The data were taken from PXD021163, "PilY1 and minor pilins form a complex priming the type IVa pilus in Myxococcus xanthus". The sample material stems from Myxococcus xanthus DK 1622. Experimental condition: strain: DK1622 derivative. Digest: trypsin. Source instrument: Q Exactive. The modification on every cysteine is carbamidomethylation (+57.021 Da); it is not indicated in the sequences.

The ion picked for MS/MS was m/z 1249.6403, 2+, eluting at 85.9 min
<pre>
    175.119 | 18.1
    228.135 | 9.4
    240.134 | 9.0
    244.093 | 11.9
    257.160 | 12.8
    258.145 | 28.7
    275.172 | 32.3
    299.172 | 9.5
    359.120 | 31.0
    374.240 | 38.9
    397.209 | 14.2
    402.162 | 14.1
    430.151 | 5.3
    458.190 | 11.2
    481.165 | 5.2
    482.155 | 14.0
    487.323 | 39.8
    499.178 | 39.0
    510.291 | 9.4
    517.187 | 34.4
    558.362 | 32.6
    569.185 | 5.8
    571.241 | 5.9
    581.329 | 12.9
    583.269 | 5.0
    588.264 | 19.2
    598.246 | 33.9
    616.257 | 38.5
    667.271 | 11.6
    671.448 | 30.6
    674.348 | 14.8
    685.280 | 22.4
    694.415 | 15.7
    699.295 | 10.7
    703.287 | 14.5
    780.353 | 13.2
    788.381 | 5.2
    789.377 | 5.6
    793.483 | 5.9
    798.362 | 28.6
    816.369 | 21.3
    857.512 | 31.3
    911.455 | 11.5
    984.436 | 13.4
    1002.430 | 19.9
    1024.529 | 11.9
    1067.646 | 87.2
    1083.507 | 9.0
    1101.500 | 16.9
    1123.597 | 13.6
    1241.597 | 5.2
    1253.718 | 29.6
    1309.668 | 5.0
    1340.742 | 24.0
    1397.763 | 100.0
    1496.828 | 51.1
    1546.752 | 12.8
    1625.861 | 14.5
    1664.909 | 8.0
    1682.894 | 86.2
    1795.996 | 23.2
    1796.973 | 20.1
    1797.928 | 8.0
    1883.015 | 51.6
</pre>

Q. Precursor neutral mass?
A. Computed: 2497.266 Da. Method: (m/z − 1.00728) × 2.

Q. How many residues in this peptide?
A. Residue count: 26.

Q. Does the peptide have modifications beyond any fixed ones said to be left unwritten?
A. No modification to report.

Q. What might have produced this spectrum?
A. SAGGEDVSLGEVGSGEPLGELALVQK
ID confidence: firm, 99%

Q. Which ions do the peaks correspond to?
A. 228.135 [internal VQ] | 244.093 [internal GGE] | 257.160 [y2-H2O] | 258.145 [y2-NH3] | 275.172 [y2] | 359.120 [internal GGED] | 374.240 [y3] | 397.209 [internal GEPL] | 402.162 [b5] | 487.323 [y4] | 499.178 [b6-H2O] | 510.291 [internal PLGEL] | 517.187 [b6] | 558.362 [y5] | 581.329 [internal PLGELA] | 588.264 [a7] | 598.246 [b7-H2O] | 616.257 [b7] | 671.448 [y6] | 685.280 [b8-H2O] | 703.287 [b8] | 788.381 [a9] | 798.362 [b9-H2O] | 816.369 [b9] | 857.512 [y8] | 984.436 [b11-H2O] | 1002.430 [b11] | 1067.646 [y10] | 1083.507 [b12-H2O] | 1101.500 [b12] | 1253.718 [y12] | 1340.742 [y13] | 1397.763 [y14] | 1496.828 [y15] | 1625.861 [y16] | 1682.894 [y17] | 1795.996 [y18] | 1883.015 [y19]

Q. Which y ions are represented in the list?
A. y2, y3, y4, y5, y6, y8, y10, y12, y13, y14, y15, y16, y17, y18 and y19.

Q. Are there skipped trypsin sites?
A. No missed sites.